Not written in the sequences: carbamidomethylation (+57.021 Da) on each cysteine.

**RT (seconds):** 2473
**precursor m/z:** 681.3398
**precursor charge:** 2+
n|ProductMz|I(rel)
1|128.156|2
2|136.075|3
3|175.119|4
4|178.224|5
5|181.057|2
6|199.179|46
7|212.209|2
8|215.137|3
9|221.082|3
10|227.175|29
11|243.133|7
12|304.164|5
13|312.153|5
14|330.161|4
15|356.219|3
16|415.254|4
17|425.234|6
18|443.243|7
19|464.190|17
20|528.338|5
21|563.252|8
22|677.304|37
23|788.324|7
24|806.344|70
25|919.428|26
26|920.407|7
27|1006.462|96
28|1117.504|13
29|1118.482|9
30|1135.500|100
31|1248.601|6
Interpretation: LLESLENVCER (prob. 99%)
Modified residues: only the fixed ones
Chemical formula: C56H96N16O21S
Theoretical neutral mass: 1360.6657 Da
Precursor error: -0.5 ppm
Intensity explained: 93%
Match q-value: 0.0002
Residues the ladder does not order: none
Fragment matches:
mz,ion
175.119,y1
304.164,y2
464.190,y3
563.252,y4
677.304,y5
806.344,y6
919.428,y7
1006.462,y8
1135.500,y9
1248.601,y10
227.175,b2
356.219,b3
443.243,b4
788.324,y6-H2O
1117.504,y9-H2O
1118.482,y9-NH3
425.234,b4-H2O
199.179,a2
415.254,a4
215.137,int(LE-CO)
243.133,int(LE)

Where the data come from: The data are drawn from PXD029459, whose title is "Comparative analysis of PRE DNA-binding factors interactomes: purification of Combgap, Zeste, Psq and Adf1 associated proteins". The origin of the sample is Drosophila melanogaster. The sample: strain: S2 cells; material: nuclear extract; extract: immunoprecipitation eluate. Proteolysis: trypsin. Mass spectrometer used: Orbitrap Fusion Lumos.